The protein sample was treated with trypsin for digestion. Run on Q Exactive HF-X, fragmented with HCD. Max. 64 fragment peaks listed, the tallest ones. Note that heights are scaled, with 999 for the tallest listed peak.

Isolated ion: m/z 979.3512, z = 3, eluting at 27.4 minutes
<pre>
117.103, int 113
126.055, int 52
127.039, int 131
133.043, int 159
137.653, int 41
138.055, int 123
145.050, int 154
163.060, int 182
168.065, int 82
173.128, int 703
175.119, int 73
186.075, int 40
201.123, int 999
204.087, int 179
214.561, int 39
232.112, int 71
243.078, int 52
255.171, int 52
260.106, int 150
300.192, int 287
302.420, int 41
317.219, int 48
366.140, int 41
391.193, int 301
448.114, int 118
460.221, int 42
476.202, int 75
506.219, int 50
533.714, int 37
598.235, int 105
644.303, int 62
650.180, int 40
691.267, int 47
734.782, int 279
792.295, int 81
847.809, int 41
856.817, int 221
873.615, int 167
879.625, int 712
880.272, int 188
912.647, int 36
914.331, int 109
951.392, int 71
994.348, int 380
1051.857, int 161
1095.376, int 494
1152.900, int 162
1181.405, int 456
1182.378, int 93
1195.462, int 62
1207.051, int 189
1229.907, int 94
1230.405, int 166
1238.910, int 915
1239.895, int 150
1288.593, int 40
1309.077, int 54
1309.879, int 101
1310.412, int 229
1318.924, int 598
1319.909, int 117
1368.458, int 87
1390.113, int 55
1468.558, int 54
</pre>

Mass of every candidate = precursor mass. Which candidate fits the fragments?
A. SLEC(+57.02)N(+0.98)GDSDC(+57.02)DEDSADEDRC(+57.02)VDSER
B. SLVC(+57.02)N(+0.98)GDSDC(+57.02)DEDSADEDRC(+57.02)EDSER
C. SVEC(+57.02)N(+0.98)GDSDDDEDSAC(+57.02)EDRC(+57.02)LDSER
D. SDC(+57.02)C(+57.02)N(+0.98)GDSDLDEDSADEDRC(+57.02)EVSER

Answer: B, SLVC(+57.02)N(+0.98)GDSDC(+57.02)DEDSADEDRC(+57.02)EDSER.

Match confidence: very strong
Labelled peaks: [(175.12, "y1"), (391.19, "y3"), (506.22, "y4"), (951.39, "y7"), (476.20, "y7^2+"), (533.71, "y8^2+"), (1195.46, "y9"), (598.24, "y9^2+"), (691.27, "y11^2+"), (1468.56, "y12"), (734.78, "y12^2+"), (792.30, "y13^2+"), (856.82, "y14^2+"), (914.33, "y15^2+"), (994.35, "y16^2+"), (1051.86, "y17^2+"), (1095.38, "y18^2+"), (1181.41, "y20^2+"), (1238.91, "y21^2+"), (1318.92, "y22^2+"), (879.63, "y22^3+"), (1368.46, "y23^2+"), (912.65, "y23^3+"), (201.12, "b2"), (300.19, "b3"), (460.22, "b4"), (847.81, "y14-H2O^2+"), (1229.91, "y21-H2O^2+"), (1230.41, "y21-NH3^2+"), (1310.41, "y22-NH3^2+"), (173.13, "a2"), (232.11, "internal VC(+57.02)-CO"), (260.11, "internal VC(+57.02)"), (448.11, "internal C(+57.02)N(+0.98)GD"), (133.04, "imm(C(cam))")]